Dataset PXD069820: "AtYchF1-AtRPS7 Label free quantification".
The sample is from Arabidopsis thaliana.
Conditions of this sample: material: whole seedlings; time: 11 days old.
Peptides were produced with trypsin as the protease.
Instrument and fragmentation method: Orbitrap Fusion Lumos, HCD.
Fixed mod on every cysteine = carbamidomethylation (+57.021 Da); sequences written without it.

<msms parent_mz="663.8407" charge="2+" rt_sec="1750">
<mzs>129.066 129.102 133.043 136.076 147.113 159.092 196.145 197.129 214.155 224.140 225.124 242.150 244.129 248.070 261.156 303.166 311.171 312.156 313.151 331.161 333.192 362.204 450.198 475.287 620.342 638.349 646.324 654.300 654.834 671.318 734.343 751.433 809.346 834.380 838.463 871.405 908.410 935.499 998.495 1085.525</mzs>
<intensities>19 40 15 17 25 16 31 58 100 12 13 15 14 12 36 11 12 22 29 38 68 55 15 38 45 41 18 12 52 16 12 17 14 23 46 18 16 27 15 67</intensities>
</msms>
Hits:
1. QISCSLYLTNK: 99%
PTMs: only the fixed ones; Formula: C57H95N15O19S; Theoretical neutral mass: 1325.6649 Da; Mass error: +1.4 ppm; Explained intensity: 65%; Bonds covered: 9 of 10; Observed mass: 1325.667 Da
Fragment ions:
y1	147.113
y2	261.156
y3	362.204
y4	475.287
y5	638.349
y6	751.433
y7	838.463
y8	998.495
y9	1085.525
b2	242.150
y1-18	129.102
y2-17	244.129
y5-18	620.342
b2-18	224.140
b2-17	225.124
b3-18	311.171
b3-17	312.156
b6-18	671.318
b7-18	834.380
a2	214.155
parent-18^2+	654.834
internal-SC	248.070
Imm-C(cam)	133.043
Imm-Y	136.076